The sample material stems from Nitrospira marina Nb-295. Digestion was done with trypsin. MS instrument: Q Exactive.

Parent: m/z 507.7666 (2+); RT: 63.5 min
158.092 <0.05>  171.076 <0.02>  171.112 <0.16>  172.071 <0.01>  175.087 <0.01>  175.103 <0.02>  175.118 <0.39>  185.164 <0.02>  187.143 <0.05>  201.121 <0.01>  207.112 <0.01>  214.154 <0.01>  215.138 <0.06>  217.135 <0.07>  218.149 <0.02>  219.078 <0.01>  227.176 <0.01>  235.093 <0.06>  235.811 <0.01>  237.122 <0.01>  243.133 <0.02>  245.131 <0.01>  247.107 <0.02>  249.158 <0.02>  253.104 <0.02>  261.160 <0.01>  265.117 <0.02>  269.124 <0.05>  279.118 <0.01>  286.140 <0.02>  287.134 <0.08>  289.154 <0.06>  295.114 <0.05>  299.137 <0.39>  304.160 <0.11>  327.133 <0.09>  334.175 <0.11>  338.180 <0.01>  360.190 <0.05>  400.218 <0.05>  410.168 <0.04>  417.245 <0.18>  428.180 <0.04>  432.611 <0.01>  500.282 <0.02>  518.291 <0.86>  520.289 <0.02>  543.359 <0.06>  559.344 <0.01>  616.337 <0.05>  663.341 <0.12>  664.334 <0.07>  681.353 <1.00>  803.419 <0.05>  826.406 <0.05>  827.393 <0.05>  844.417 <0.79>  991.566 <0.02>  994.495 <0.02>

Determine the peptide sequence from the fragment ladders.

Converting the precursor at m/z 507.7666 (2+) to neutral mass gives 1013.519 Da.

y ions: C-terminus first, starting mass water plus a proton (19.018):
y1 175.118: +156.100 = R
y2 304.160: +129.042 = E
y3 417.245: +113.085 = L/I
y4 518.291: +101.046 = T
y5 681.353: +163.062 = Y
y6 844.417: +163.064 = Y
Delta mass, final y ion to intact peptide (MH+): 170.11 = a gap that may be A + V, or G + L/I (this step gives no order)

b series, read from the N-terminus, starting from a proton (1.007):
b2 171.112: +170.105 = a gap that may be A + V, or G + L/I (this step gives no order)
b3 334.175: +163.063 = Y

That gives {170.105}YYTLER; these steps do not settle the rest. Each L may be isoleucine.

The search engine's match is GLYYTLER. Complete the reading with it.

The gap of 170.105 is GL, calculated 170.106.
Peptide mass: 1013.518 Da (calculated).

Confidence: 99%
Assigned peaks:
175.118: y1
304.160: y2
417.245: y3
518.291: y4
681.353: y5
844.417: y6
171.112: b2
334.175: b3
158.092: y1-NH3
287.134: y2-NH3
400.218: y3-NH3
500.282: y4-H2O
663.341: y5-H2O
826.406: y6-H2O
827.393: y6-NH3
187.143: internal TL-CO
215.138: internal TL
237.122: internal YT-CO
243.133: internal LE
247.107: internal YT-H2O
265.117: internal YT
299.137: internal YY-CO
327.133: internal YY
410.168: internal YYT-H2O
428.180: internal YYT